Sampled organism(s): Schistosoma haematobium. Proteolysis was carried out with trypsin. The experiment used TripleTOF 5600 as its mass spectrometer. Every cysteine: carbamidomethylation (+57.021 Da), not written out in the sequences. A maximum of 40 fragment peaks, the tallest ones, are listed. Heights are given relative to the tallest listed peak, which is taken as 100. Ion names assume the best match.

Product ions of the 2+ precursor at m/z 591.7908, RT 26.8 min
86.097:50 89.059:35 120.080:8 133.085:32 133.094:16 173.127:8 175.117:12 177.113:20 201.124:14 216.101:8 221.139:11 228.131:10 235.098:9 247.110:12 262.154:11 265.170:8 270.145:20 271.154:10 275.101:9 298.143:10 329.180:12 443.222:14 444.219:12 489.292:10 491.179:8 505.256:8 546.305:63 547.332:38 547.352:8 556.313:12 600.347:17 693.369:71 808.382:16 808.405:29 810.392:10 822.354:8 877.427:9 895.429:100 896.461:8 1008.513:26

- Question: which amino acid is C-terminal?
  Residue: arginine (R).

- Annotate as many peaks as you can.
  175.117 → y_1
262.154 → y_2
546.305 → y_5
693.369 → y_6
808.405 → y_7
895.429 → y_8
1008.513 → y_9
877.427 → y_8-H2O
270.145 → b_3-H2O
173.127 → int. SL-CO
201.124 → int. SL
86.097 → Imm-L/I
120.080 → Imm-F

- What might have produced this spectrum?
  {"SSLSDFGNISR": "99%"}

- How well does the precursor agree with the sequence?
  Referenced to the computed m/z of 591.7911, the error is -0.5 ppm.

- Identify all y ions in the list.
  y1, y2, y5, y6, y7, y8 and y9.